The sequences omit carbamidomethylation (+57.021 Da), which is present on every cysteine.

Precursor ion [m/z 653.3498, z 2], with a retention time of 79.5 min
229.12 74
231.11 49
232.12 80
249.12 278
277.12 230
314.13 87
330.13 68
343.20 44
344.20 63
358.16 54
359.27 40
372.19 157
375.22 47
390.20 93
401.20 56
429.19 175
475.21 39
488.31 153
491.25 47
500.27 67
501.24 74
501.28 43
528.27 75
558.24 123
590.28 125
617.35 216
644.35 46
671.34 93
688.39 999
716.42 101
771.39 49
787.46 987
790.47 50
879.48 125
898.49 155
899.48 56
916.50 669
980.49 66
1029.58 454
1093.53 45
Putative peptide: EFLEVAEEVLK
Estimated confidence: 99%
Modifications: none
Molecular formula: C60H96N12O20
Cleavages seen: 7 of 10
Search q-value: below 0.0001
Observed mass: 1304.685 Da
Residues whose order the peaks leave open: E1-F2, V9-K11
Ion assignments: int EV (229.12), a2+ (249.12), b2+ (277.12), int AEE (330.13), y3+ (359.27), b3-H2O+ (372.19), b3+ (390.20), y4+ (488.31), b4-H2O+ (501.24), y5+ (617.35), precursor-H2O++ (644.35), b6-H2O+ (671.34), y6+ (688.39), y7+ (787.46), y8-H2O+ (898.49), y8-NH3+ (899.48), y8+ (916.50), y9+ (1029.58)

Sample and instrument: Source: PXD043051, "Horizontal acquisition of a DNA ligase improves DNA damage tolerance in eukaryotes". Sampled organism(s): Adineta vaga. Sample conditions: material: whole animal soluble protein extract. Proteolysis was carried out with trypsin. Instrument used: timsTOF Pro.